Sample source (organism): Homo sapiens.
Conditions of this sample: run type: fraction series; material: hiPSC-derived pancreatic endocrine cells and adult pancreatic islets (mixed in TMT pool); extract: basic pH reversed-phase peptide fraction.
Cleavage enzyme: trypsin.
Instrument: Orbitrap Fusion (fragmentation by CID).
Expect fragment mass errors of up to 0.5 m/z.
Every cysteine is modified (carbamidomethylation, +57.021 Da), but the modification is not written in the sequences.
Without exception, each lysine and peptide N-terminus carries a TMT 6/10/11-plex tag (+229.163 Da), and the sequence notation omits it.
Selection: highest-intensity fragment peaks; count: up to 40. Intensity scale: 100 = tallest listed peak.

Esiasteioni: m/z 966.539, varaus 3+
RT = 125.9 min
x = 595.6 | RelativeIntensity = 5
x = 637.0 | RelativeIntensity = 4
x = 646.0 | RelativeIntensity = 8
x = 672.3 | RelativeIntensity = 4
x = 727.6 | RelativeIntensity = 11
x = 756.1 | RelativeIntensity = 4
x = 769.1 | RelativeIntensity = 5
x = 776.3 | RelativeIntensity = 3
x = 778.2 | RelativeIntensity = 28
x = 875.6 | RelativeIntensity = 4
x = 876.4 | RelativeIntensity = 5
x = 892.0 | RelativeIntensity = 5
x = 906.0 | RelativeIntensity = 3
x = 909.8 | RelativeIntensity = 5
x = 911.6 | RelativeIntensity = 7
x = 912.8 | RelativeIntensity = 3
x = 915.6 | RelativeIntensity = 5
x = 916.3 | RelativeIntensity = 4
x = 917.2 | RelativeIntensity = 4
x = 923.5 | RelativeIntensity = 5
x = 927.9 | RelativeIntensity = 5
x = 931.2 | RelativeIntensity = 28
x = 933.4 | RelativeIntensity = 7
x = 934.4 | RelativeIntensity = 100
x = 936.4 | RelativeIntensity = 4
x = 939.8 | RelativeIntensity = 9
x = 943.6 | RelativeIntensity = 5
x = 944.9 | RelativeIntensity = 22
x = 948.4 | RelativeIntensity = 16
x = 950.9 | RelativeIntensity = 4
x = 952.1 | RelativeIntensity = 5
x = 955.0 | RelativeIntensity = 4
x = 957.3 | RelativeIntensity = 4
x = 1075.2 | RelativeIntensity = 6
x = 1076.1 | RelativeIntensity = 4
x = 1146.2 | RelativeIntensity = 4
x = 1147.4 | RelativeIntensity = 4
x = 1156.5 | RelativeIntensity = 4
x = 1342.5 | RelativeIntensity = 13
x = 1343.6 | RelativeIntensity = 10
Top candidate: VKQYLVTYTPVAGGETQ[Deamidated]EVTVR [long shot]
Precursor neutral mass: 2896.595 Da
Peak identities:
* 646.0 = b7²⁺
* 672.3 = y13²⁺
* 727.6 = b8²⁺
* 778.2 = b9²⁺
* 911.6 = b12²⁺
* 931.2 = b13-H2O²⁺
* 939.8 = b13²⁺